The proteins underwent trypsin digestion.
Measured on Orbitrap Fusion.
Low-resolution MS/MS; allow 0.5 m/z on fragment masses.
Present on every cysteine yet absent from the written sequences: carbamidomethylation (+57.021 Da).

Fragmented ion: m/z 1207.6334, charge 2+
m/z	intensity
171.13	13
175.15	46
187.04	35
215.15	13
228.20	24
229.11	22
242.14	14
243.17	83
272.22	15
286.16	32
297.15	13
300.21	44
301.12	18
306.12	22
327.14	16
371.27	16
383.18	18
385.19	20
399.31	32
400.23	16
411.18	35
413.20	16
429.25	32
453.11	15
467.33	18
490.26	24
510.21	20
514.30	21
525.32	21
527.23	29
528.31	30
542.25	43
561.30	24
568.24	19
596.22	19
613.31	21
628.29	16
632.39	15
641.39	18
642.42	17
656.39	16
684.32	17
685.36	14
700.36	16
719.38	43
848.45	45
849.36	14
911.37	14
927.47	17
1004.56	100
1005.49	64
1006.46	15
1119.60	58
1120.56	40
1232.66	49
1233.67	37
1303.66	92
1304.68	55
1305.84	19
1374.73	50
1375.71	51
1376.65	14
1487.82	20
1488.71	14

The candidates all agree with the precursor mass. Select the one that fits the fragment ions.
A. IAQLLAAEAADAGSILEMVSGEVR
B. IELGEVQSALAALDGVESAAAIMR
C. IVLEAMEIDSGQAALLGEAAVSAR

B, namely IELGEVQSALAALDGVESAAAIMR.

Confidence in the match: high
Interpreted peaks:
mz,ion
1004.56,y10
1303.66,y13
243.17,b2
1005.49,y10 isotope
1119.60,y11
1304.68,y13 isotope
1375.71,y14 isotope
1374.73,y14
1232.66,y12
175.15,y1
848.45,y8
542.25,b5
719.38,y7
1120.56,y11 isotope
1233.67,y12 isotope
490.26,y4
561.30,y5
306.12,y2
525.32,b5-NH3
514.30,a5
613.31,a6
1487.82,y15
385.19,a4
641.39,b6
927.47,b9
413.20,b4
632.39,y6
1488.71,y15 isotope
849.36,y8 isotope
215.15,a2